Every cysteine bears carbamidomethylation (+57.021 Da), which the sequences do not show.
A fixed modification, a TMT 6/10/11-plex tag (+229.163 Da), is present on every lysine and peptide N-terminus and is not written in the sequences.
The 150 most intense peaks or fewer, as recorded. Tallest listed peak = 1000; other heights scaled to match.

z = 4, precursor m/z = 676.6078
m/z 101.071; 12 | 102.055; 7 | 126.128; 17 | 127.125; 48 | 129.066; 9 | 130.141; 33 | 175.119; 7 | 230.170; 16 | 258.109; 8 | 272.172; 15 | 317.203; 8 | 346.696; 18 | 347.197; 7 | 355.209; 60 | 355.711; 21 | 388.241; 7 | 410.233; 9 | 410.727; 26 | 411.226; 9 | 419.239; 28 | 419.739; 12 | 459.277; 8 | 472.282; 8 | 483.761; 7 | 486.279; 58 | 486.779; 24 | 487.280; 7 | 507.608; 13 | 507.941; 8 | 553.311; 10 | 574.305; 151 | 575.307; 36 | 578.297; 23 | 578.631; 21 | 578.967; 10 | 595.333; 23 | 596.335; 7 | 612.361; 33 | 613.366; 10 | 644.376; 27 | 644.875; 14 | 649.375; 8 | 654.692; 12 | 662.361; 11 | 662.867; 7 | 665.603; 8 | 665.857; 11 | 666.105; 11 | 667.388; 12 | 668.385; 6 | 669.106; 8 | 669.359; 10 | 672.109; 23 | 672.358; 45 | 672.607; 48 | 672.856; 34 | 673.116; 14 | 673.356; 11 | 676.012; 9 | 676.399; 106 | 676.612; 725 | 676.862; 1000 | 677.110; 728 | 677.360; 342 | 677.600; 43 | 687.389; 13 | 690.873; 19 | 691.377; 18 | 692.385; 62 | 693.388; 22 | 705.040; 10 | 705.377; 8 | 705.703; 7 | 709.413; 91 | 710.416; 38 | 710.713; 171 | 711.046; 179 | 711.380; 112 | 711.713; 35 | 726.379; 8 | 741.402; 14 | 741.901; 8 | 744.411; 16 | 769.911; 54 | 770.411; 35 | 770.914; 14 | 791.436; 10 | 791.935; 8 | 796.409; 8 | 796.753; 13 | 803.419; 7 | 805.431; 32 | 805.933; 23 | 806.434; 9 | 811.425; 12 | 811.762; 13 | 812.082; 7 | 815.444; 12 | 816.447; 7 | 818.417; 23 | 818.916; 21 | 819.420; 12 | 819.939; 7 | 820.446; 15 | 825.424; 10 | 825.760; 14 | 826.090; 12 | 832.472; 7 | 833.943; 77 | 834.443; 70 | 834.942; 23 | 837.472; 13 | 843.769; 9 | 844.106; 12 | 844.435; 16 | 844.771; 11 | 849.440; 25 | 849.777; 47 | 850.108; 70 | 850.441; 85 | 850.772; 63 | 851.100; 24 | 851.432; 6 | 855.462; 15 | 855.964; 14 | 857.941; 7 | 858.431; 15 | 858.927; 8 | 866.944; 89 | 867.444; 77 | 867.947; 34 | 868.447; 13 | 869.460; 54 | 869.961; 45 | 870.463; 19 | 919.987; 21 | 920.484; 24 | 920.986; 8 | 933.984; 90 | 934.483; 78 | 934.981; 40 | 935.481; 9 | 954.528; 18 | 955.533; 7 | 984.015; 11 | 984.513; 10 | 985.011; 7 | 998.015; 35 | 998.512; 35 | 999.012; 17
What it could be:
1. SAADLGARPPSAGTGAGAEQPPSRPR 0.99
Molecular formula: C110[13C]4H188N37[15N]O38 | Calculated monoisotopic mass: 2702.4051 Da | Mass error: -1.1 ppm | Explained intensity: 87% | Bonds covered: 22 of 25 | Protein match: Fibrocystin-L (CHLRE_07g340450v5, A0A2K3DKH4) | Location: 4847-4872 | Species: Chlamydomonas reinhardtii | Observed mass: 2702.402 Da | Residues the ladder does not order: P10-S11, P22-R24
Annotation: 101.071 [imm Q], 102.055 [imm E], 126.128 [reporter], 127.125 [reporter], 129.066 [int GA], 130.141 [reporter], 175.119 [y1], 230.170 [cleaved tag], 258.109 [int EQ], 272.172 [y2], 317.203 [b1], 346.696 [y6-17^2], 347.197 [y6-17^2 isotope], 355.209 [y6^2], 355.711 [y6^2 isotope], 388.241 [b2], 410.233 [y7-18^2], 410.727 [y7-17^2], 411.226 [y7-17^2 isotope], 419.239 [y7^2], 419.739 [y7^2 isotope], 459.277 [b3], 483.761 [y8^2], 486.279 [b8^2], 486.779 [b8^2 isotope], 487.280 [b8^2 2nd isotope], 574.305 [b4], 575.307 [b4 isotope], 578.297 [y18^3], 578.631 [y18^3 isotope], 578.967 [y18^3 2nd isotope], 595.333 [y5-17], 596.335 [y5-17 isotope], 612.361 [y5], 613.366 [y5 isotope], 662.361 [b12^2], 662.867 [b12^2 isotope], 672.109 [precursor-18^4], 672.358 [precursor-17^4], 672.607 [precursor-17^4 isotope], 672.856 [precursor-17^4 2nd isotope], 676.612 [precursor^4], 676.862 [precursor^4 isotope], 677.110 [precursor^4 2nd isotope], 677.360 [precursor^4 3rd isotope], 687.389 [b5], 690.873 [b13^2], 691.377 [b13^2 isotope], 692.385 [y6-17], 693.388 [y6-17 isotope], 709.413 [y6], 710.416 [y6 isotope], 710.713 [y22^3], 711.046 [y22^3 isotope], 711.380 [y22^3 2nd isotope], 711.713 [y22^3 3rd isotope], 726.379 [y15^2], 741.402 [b14^2], 741.901 [b14^2 isotope], 744.411 [b6], 769.911 [b15^2], 770.411 [b15^2 isotope], 770.914 [b15^2 2nd isotope], 796.409 [y25^3], 805.431 [b16^2], 805.933 [b16^2 isotope], 806.434 [b16^2 2nd isotope], 811.425 [b24^3], 811.762 [b24^3 isotope], 815.444 [b7], 816.447 [b7 isotope], 818.417 [y17^2], 818.916 [y17^2 isotope], 819.420 [y17^2 2nd isotope], 820.446 [y7-17], 825.424 [b17-17^2], 833.943 [b17^2], 834.443 [b17^2 isotope], 834.942 [b17^2 2nd isotope], 837.472 [y7], 843.769 [b25^3], 844.106 [b25^3 isotope], 844.435 [b25^3 2nd isotope], 844.771 [b25^3 3rd isotope], 857.941 [y18-18^2], 858.431 [y18-17^2], 858.927 [y18-17^2 isotope], 866.944 [y18^2], 867.444 [y18^2 isotope], 867.947 [y18^2 2nd isotope], 868.447 [y18^2 3rd isotope], 869.460 [b18^2], 869.961 [b18^2 isotope], 870.463 [b18^2 2nd isotope], 933.984 [b19^2], 934.483 [b19^2 isotope], 934.981 [b19^2 2nd isotope], 935.481 [b19^2 3rd isotope], 954.528 [b8-17], 955.533 [b8-17 isotope], 998.015 [b20^2], 998.512 [b20^2 isotope], 999.012 [b20^2 2nd isotope]

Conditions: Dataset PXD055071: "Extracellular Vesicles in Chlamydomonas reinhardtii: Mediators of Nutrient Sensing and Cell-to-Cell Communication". The sample originates from Chlamydomonas reinhardtii. Experimental condition: material: extracellular vesicles from culture medium. Proteins were cut into peptides with trypsin. The spectra come from Orbitrap Fusion, and fragmentation was by HCD.